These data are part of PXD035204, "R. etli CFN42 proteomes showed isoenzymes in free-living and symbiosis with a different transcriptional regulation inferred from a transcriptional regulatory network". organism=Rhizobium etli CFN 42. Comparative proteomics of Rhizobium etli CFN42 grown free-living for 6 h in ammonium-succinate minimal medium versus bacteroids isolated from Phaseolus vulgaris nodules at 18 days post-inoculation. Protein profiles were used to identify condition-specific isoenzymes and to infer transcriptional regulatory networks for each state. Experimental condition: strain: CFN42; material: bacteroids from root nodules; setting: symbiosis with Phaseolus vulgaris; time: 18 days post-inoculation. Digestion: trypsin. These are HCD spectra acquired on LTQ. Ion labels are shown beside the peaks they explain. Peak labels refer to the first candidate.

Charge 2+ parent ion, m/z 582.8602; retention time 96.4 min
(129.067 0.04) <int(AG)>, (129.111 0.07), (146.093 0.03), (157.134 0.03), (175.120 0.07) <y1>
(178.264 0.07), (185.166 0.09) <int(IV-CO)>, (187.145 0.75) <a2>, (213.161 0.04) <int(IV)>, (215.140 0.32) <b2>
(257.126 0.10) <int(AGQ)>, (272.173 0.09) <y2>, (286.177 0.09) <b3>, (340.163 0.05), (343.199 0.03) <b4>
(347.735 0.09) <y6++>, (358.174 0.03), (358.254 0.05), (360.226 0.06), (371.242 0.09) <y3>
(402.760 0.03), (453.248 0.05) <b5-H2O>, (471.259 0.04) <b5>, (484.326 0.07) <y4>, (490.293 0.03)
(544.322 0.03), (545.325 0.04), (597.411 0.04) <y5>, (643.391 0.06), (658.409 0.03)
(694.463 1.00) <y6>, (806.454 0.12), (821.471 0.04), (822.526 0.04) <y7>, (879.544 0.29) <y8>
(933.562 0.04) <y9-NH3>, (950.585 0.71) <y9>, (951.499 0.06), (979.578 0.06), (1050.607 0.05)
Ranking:
* TIAGQPIIVPR (secure)
Molecular formula: C53H93N15O14 | Explained intensity: 81% | Bond coverage: 9 of 10 | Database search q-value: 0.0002 | Source protein: Hypothetical conserved protein (RHE_PD00276, Q8KLF9) | Location: 36-46 | Species: Rhizobium etli | Precursor neutral mass: 1163.706 Da | Order taken from the database: T1-I2